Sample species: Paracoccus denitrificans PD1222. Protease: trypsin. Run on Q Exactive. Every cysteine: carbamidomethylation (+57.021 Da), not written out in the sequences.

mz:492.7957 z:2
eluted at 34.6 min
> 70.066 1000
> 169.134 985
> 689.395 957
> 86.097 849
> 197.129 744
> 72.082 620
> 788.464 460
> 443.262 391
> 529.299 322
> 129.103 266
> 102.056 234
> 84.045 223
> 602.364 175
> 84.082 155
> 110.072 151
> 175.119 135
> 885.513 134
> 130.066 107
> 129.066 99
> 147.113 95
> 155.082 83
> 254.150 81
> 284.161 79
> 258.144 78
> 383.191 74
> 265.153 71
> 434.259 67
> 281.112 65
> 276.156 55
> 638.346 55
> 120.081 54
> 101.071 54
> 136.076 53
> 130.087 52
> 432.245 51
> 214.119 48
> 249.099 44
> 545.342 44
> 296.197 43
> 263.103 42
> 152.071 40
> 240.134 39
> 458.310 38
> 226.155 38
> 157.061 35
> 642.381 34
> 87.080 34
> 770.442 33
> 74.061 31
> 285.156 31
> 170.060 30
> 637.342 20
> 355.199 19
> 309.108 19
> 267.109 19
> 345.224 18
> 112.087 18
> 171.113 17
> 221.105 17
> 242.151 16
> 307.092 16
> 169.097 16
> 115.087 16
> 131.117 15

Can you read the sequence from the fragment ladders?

Taking the precursor at m/z 492.7957 with its charge of 2+, we get a neutral mass of 983.577 Da.

Here is the y series, read from the C-terminus and starting from water plus a proton (19.018):
y1 175.119: +156.101 = R
y3 345.224: +170.105 = a gap consistent with A + V, or G + L/I
y4 458.310: +113.086 = L/I
y5 545.342: +87.032 = S
y6 602.364: +57.022 = G
y7 689.395: +87.031 = S
y8 788.464: +99.069 = V
y9 885.513: +97.049 = P
End of the y ladder to MH+: 99.07 = V

Here is the b series, read from the N-terminus and starting from a proton (1.007):
b2 197.129: +196.122 = a gap consistent with P + V
b3 296.197: +99.068 = V

So far the sequence reads VPVSGSL(170.105 Da)R, with masses in place of the unread parts. Any L could be I.

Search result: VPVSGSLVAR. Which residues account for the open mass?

170.105: VA, 170.106 by calculation
The peptide's calculated mass is 983.576 Da.

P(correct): 99%
Fragment assignments: [(70.066, "immonium P"), (72.082, "immonium V"), (86.097, "immonium L/I"), (112.087, "immonium R-NH3"), (169.134, "a2"), (171.113, "VA internal"), (175.119, "y1"), (197.129, "b2"), (240.134, "GSL-H2O internal"), (258.144, "GSL internal"), (284.161, "PVS internal"), (296.197, "b3"), (345.224, "y3"), (434.259, "y9-H2O++"), (443.262, "y9++"), (458.310, "y4"), (545.342, "y5"), (602.364, "y6"), (689.395, "y7"), (788.464, "y8"), (885.513, "y9")]